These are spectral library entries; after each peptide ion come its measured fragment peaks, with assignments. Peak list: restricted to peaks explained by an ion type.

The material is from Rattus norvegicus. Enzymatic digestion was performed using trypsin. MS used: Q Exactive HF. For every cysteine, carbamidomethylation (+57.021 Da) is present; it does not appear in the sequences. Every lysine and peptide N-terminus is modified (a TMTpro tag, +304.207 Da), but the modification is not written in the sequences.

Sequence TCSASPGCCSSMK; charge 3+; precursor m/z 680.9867
mz:155.082 ab:7 (int PG)
mz:157.097 ab:2 (int SP-CO)
mz:185.092 ab:2 (int SP)
mz:248.070 ab:2 (int CS)
mz:305.215 ab:7 (tag ion)
mz:315.113 ab:17 (int PGC)
mz:321.069 ab:3 (int CC)
mz:406.262 ab:9 (b1)
mz:451.320 ab:47 (y1)
mz:475.143 ab:5 (int PGCC)
mz:566.293 ab:8 (b2)
mz:582.361 ab:29 (y2)
mz:625.330 ab:4 (a3)
mz:635.314 ab:9 (b3-H2O)
mz:651.381 ab:2 (y3-H2O)
mz:653.325 ab:21 (b3)
mz:669.393 ab:34 (y3)
mz:696.368 ab:12 (a4)
mz:706.352 ab:8 (b4-H2O)
mz:724.363 ab:47 (b4)
mz:738.414 ab:4 (y4-H2O)
mz:756.425 ab:37 (y4)
mz:783.399 ab:20 (a5)
mz:793.384 ab:21 (b5-H2O)
mz:811.394 ab:100 (b5)
mz:916.455 ab:21 (y5)
mz:947.458 ab:3 (b7-H2O)
mz:965.469 ab:11 (b7)
mz:1076.483 ab:4 (y6)
mz:1097.506 ab:3 (a8)
mz:1125.501 ab:5 (b8)
mz:1133.507 ab:9 (y7)
mz:1230.560 ab:30 (y8)
Reliability: very high, 99%

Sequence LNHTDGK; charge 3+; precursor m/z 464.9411
mz:110.071 ab:100 (imm. H)
mz:252.109 ab:4 (int NH)
mz:305.215 ab:22 (tag ion)
mz:418.299 ab:10 (b1)
mz:451.320 ab:39 (y1)
mz:504.347 ab:5 (a2)
mz:508.342 ab:28 (y2)
mz:532.342 ab:54 (b2)
mz:623.369 ab:33 (y3)
mz:641.406 ab:11 (a3)
mz:652.373 ab:4 (b3-NH3)
mz:669.401 ab:16 (b3)
mz:724.417 ab:21 (y4)
mz:742.453 ab:3 (a4)
mz:753.420 ab:5 (b4-NH3)
mz:770.447 ab:5 (b4)
mz:843.465 ab:4 (y5-H2O)
mz:861.475 ab:3 (y5)
mz:885.470 ab:15 (b5)
mz:1392.805 ab:11 (prec)
Reliability: very high, 99%